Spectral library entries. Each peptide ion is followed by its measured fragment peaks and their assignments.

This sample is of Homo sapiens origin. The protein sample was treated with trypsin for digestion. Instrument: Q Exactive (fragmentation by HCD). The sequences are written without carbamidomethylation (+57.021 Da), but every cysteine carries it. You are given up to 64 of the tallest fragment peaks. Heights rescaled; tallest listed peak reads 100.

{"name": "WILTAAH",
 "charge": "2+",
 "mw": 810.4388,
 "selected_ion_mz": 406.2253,
 "masses": [70.07, 72.08, 84.04, 84.08, 86.09, 86.10, 92.66, 102.05, 104.05, 110.07, 120.08, 127.09, 129.10, 130.06, 132.08, 136.08, 143.12, 147.11, 156.08, 157.06, 159.09, 159.11, 167.09, 170.06, 171.11, 173.09, 175.09, 175.12, 187.09, 195.09, 197.13, 198.13, 199.18, 200.14, 201.12, 209.10, 213.10, 215.14, 227.11, 227.15, 255.15, 268.16, 270.12, 272.17, 283.14, 286.17, 288.13, 288.20, 294.18, 298.12, 298.15, 300.17, 316.13, 322.19, 326.18, 399.20, 494.27, 512.28, 583.29, 591.29, 609.31, 623.29, 625.36, 641.30],
 "heights": [6, 8, 4, 5, 3, 71, 2, 10, 6, 31, 27, 24, 5, 16, 12, 17, 91, 7, 100, 6, 45, 3, 4, 33, 24, 4, 16, 10, 10, 8, 4, 4, 4, 11, 2, 4, 64, 4, 22, 4, 23, 6, 6, 23, 4, 3, 7, 6, 8, 6, 9, 5, 6, 3, 12, 10, 3, 11, 2, 3, 9, 3, 3, 4],
 "ann": ["", "", "", "", "", "L/I immonium", "", "", "", "H immonium", "", "", "", "", "", "", "", "", "y1+", "", "W immonium", "", "", "", "", "", "", "", "", "", "", "", "", "", "", "y2-H2O+", "", "", "y2+", "", "", "int. LTA-H2O", "", "a2+", "", "int. LTA", "", "", "", "", "y3+", "b2+", "", "", "", "y4+", "y5-H2O+", "y5+", "", "", "", "", "y6+", ""]}
Match confidence: 0.85
Other contenders: WLLTAAH (0.15)

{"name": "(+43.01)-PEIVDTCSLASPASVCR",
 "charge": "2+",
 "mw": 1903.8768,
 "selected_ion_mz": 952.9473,
 "masses": [136.07, 141.07, 159.09, 175.12, 178.06, 189.09, 195.09, 198.09, 216.10, 232.14, 246.16, 252.11, 270.11, 284.16, 288.20, 302.17, 355.20, 361.20, 383.19, 416.22, 440.19, 444.23, 482.26, 493.76, 637.31, 644.34, 689.34, 694.34, 698.34, 750.39, 776.37, 790.88, 791.38, 800.43, 807.43, 808.41, 835.43, 847.41, 887.45, 906.50, 986.52, 999.50, 1007.53, 1047.53, 1049.55, 1108.57, 1113.57, 1193.65, 1207.55, 1217.58, 1236.64, 1287.68, 1293.66, 1308.60, 1419.58, 1421.71, 1423.66, 1424.63, 1446.79, 1522.68, 1523.71, 1561.84, 1567.88, 1568.87],
 "heights": [13, 18, 16, 25, 13, 17, 40, 14, 12, 14, 29, 24, 50, 35, 37, 17, 16, 39, 56, 13, 14, 37, 22, 17, 38, 100, 43, 23, 18, 57, 34, 39, 42, 19, 18, 21, 23, 23, 84, 19, 36, 12, 16, 18, 13, 13, 16, 52, 16, 13, 13, 57, 23, 19, 14, 45, 39, 24, 59, 18, 14, 13, 46, 51],
 "ann": ["", "b1+", "", "y1+", "", "", "", "", "", "", "", "", "b2+", "", "", "", "a3+", "", "b3+", "", "", "", "b4+", "", "", "", "y6+", "", "b6+", "", "y7+", "", "", "", "", "", "", "y8+", "", "", "", "", "", "y10+", "", "", "", "", "y11+", "", "", "", "", "y12+", "", "", "", "", "", "y14+", "", "", "", ""]}
Match confidence: 0.90

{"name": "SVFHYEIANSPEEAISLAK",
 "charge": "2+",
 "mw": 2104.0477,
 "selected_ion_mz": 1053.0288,
 "masses": [147.11, 159.09, 159.11, 175.12, 187.11, 201.12, 213.09, 215.14, 216.10, 218.15, 223.11, 227.17, 251.10, 257.14, 260.20, 261.16, 285.13, 297.19, 355.16, 380.14, 418.27, 427.18, 430.18, 443.24, 471.23, 475.23, 504.65, 531.35, 602.39, 606.30, 609.29, 634.30, 679.31, 689.35, 716.46, 735.35, 741.31, 745.33, 752.83, 763.34, 816.38, 830.36, 862.48, 876.42, 886.45, 947.46, 957.52, 973.44, 1026.59, 1035.06, 1044.56, 1061.51, 1086.58, 1130.54, 1131.50, 1148.53, 1158.60, 1229.63, 1298.66, 1342.70, 1471.75, 1575.70, 1634.83, 1635.81],
 "heights": [14, 14, 14, 25, 14, 17, 15, 23, 13, 17, 36, 13, 36, 17, 13, 13, 16, 14, 22, 28, 44, 24, 14, 36, 61, 17, 13, 16, 15, 32, 18, 44, 15, 20, 16, 14, 14, 22, 18, 96, 13, 14, 15, 49, 25, 35, 31, 44, 100, 59, 29, 41, 19, 19, 16, 38, 19, 58, 65, 31, 33, 18, 36, 21],
 "ann": ["y1+", "", "a2+", "", "b2+", "y2-NH3+", "", "", "", "y2+", "", "", "", "int. FH-CO", "", "", "int. FH", "", "", "", "y4+", "int. PEEA", "", "a4+", "b4+", "", "", "y5+", "y6+", "a5+", "", "b5+", "b12-NH3++", "", "", "a6+", "", "b6-H2O+", "", "b6+", "", "", "", "b7+", "y16++", "b8+", "y9+", "", "", "", "y10+", "b9+", "", "b10-H2O+", "b10-NH3+", "b10+", "y11+", "y12+", "", "y13+", "y14+", "", "y15+", ""]}
Match confidence: 0.99

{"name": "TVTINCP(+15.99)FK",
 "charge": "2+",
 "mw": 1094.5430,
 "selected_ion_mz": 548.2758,
 "masses": [84.04, 84.08, 86.10, 92.66, 101.07, 102.05, 104.05, 110.07, 120.08, 127.09, 128.11, 129.10, 130.09, 133.04, 136.07, 143.12, 147.11, 155.12, 173.13, 175.12, 183.11, 185.16, 187.14, 199.18, 200.14, 201.12, 211.11, 215.14, 216.10, 217.13, 228.13, 229.15, 249.16, 261.12, 277.15, 284.16, 294.18, 297.12, 302.17, 329.19, 339.16, 389.22, 391.23, 407.23, 443.23, 457.29, 460.25, 464.27, 514.28, 556.35, 567.26, 574.30, 590.31, 620.31, 681.30, 687.38, 757.38, 760.41, 788.42, 794.38, 818.43, 837.39, 895.43, 927.52],
 "heights": [4, 6, 21, 2, 12, 2, 2, 3, 8, 2, 6, 13, 5, 2, 27, 2, 9, 3, 100, 5, 6, 2, 14, 2, 2, 26, 2, 6, 3, 2, 4, 2, 11, 4, 3, 5, 3, 2, 2, 5, 3, 3, 7, 6, 5, 2, 3, 2, 3, 2, 3, 4, 2, 2, 8, 2, 4, 2, 12, 4, 4, 2, 16, 2],
 "ann": ["", "K-NH3 immonium", "L/I immonium", "", "", "", "", "", "F immonium", "", "", "y1-H2O+", "y1-NH3+", "C(cam) immonium", "", "", "y1+", "", "a2+", "", "b2-H2O+", "", "int. TI-CO", "", "int. IN-CO", "b2+", "", "int. TI", "", "", "int. IN", "", "", "int. P(+15.99)F", "y2-NH3+", "b3-H2O+", "y2+", "", "b3+", "", "", "y3-H2O+", "", "y3+", "", "", "", "", "", "", "y4+", "", "", "", "y5+", "", "", "", "", "y6+", "", "", "y7+", ""]}
Match confidence: 0.90